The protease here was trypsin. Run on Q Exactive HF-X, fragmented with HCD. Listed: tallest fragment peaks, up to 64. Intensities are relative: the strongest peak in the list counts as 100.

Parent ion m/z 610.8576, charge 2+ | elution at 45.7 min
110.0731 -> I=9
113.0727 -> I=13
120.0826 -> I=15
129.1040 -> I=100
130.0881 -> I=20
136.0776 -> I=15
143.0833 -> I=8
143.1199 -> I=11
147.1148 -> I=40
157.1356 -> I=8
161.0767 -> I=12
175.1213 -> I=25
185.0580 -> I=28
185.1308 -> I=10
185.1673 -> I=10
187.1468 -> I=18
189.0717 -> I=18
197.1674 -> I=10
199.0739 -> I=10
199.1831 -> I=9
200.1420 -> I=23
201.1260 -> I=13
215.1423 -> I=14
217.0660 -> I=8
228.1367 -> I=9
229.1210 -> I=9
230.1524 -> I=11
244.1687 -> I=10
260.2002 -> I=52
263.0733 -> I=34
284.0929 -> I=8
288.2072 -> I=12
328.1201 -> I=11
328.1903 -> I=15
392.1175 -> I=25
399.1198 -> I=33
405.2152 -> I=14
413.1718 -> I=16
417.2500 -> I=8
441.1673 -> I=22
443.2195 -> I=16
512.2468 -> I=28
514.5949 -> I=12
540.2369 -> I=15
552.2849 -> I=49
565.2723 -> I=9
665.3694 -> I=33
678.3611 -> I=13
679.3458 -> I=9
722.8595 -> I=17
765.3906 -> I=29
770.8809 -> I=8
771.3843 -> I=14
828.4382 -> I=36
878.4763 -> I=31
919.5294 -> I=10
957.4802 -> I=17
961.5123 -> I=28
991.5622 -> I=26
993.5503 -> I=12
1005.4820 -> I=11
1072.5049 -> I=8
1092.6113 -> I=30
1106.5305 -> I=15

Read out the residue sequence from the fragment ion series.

Given a precursor m/z of 610.8576 and a charge of 2+, the neutral mass equals 1219.701 Da.

y series, C-terminal end first, starting from the mass of water plus a proton (19.018):
y1 147.1148: +128.0970 = K
y2 260.2002: +113.0854 = L/I
y? 678.3611: +418.1609 = unidentified residues
y? 765.3906: +87.0295 = S
y? 878.4763: +113.0857 = L/I
y? 991.5622: +113.0859 = L/I
y? 1092.6113: +101.0491 = T
MH+ - last y ion: 128.10 = K

b series, read from the N-terminus, beginning at a proton (1.007):
b2 230.1524: +229.1451 = possibly K + T
b? 961.5123: +731.3599 = unidentified residues
Mass difference, last b ion to MH+ minus H2O: 241.19 = possibly K + L/I

What the steps support is KTLLS[418.1609 Da]LK; they leave the rest open. L is written for L/I.

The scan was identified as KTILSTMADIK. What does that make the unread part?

418.1609: TMAD, 418.152 by calculation
Its calculated mass is 1219.685 Da, and the precursor gives 1219.701.

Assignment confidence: firm
Peak annotations:
- y_1, 147.1148
- y_2, 260.2002
- y_6, 678.3611
- y_7, 765.3906
- y_8, 878.4763
- y_9, 991.5622
- y_10, 1092.6113
- b_2, 230.1524
- b_9, 961.5123
- y_1-H2O, 129.1040
- y_1-NH3, 130.0881
Apparently also in the isolation window: M(+15.99)DEYIFTER [z=2] - y_1 175.1213, b_2 263.0733, b_3 392.1175, y_3 405.2152, y_4 552.2849, y_5 665.3694, y_6 828.4382, y_7 957.4802, y_8 1072.5049